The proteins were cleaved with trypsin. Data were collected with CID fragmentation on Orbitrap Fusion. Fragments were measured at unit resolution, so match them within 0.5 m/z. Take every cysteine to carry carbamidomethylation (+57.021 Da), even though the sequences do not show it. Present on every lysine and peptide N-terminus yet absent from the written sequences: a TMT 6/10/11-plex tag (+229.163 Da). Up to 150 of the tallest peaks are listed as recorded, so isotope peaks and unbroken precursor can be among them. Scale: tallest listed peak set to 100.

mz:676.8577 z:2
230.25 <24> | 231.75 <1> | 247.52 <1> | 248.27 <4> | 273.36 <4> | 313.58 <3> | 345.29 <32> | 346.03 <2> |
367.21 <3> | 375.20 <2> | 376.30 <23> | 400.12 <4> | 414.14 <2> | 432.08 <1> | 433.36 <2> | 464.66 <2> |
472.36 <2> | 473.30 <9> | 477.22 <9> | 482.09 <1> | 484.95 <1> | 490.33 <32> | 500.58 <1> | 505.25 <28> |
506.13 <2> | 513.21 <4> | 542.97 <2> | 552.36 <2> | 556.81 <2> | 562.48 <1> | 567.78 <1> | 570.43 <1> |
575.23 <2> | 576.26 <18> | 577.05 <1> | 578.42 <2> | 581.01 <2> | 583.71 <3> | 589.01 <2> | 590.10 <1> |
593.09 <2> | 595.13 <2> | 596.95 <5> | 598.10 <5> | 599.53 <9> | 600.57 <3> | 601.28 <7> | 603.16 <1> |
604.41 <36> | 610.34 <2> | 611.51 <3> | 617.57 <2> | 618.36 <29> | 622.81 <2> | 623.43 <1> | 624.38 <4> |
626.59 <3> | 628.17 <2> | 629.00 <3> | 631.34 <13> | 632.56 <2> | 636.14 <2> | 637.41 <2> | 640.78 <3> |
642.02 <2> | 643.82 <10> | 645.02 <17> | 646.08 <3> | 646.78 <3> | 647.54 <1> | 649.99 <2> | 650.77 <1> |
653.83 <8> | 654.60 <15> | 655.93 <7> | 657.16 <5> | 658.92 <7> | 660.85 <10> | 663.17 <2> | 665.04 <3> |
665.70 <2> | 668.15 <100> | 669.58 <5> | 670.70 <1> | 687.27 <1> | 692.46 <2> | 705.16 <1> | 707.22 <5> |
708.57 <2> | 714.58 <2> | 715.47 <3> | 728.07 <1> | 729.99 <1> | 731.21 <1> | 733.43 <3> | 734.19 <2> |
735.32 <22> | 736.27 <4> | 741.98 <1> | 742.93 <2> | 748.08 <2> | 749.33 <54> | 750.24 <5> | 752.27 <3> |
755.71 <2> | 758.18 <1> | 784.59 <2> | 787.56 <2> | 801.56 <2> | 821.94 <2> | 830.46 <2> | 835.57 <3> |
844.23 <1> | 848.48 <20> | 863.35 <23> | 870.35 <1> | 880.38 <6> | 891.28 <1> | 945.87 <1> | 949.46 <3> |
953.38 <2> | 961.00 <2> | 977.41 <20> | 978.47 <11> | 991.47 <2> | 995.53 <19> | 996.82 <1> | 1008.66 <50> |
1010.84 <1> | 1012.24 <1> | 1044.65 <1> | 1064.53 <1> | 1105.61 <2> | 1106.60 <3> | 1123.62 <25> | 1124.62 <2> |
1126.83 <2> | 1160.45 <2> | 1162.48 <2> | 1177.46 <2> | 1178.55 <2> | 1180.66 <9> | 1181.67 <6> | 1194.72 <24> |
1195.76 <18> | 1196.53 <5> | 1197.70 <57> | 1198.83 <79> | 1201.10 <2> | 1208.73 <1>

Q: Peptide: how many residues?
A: Number of residues: 7.

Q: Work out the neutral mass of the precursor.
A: Computed: 1351.701 Da. Method: (m/z − 1.00728) × 2.

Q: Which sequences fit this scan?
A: {"DCVMQNK": "firm, 99%"}

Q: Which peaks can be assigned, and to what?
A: {"376.30": "y1", "490.33": "y2", "618.36": "y3", "749.33": "y4", "848.48": "y5", "1008.66": "y6", "345.29": "b1", "505.25": "b2", "604.41": "b3", "735.32": "b4", "863.35": "b5", "977.41": "b6", "473.30": "y2-NH3", "477.22": "a2", "576.26": "a3", "949.46": "a6", "668.15": "precursor-H2O^2+", "506.13": "b2 M+1", "736.27": "b4 M+1", "750.24": "y4 M+1", "978.47": "b6 M+1"}

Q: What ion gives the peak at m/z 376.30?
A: The m/z 376.30 peak is y1, meaning the last residue (K), charge 1+.

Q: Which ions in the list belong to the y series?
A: y1, y2, y3, y4, y5 and y6.